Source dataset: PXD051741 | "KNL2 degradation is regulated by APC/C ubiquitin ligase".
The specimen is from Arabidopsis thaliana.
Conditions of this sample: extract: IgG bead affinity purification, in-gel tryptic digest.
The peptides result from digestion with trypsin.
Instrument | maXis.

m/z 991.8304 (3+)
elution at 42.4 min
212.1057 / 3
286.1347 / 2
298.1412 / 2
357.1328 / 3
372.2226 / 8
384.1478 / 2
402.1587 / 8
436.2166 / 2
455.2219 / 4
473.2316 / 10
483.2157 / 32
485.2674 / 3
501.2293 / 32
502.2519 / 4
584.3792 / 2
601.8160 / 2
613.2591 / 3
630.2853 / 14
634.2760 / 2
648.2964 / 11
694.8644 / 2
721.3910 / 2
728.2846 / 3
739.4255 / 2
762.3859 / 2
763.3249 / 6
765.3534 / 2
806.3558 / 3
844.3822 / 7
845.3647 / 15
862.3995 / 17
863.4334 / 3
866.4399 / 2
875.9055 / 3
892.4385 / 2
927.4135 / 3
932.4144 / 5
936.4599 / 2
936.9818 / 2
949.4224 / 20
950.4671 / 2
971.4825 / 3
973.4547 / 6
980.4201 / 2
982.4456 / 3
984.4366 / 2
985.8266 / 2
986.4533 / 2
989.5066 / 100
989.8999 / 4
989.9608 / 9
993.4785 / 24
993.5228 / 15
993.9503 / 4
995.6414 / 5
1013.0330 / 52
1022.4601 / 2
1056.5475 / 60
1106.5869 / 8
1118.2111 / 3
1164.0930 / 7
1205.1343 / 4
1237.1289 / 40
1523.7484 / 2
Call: GENTVFDVSPPVM[Oxidation]PVSVEHQHVTVPQK - probable, 90%
Formula: C131H205N35O42S
Monoisotopic mass: 2972.4702 Da
Error: -0.3 ppm
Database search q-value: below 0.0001
Observed mass: 2972.469 Da
Order not shown by the fragments: G1-T4, P10-V12, M13-V15, S16-V17, E18-V24, P25-K27
Labelled peaks:
372.2226 y3
384.1478 b4-18
402.1587 b4
473.2316 a5
483.2157 b5-18
501.2293 b5
502.2519 int HQHV
601.8160 y10^2+
630.2853 b6-18
648.2964 b6
694.8644 y12^2+
763.3249 b7
844.3822 b8-18
845.3647 b8-17
862.3995 b8
866.4399 y15^2+
949.4224 b9
985.8266 precursor-18^3+
1013.0330 y18^2+
1056.5475 y19^2+
1205.1343 y22-64^2+
1237.1289 y22^2+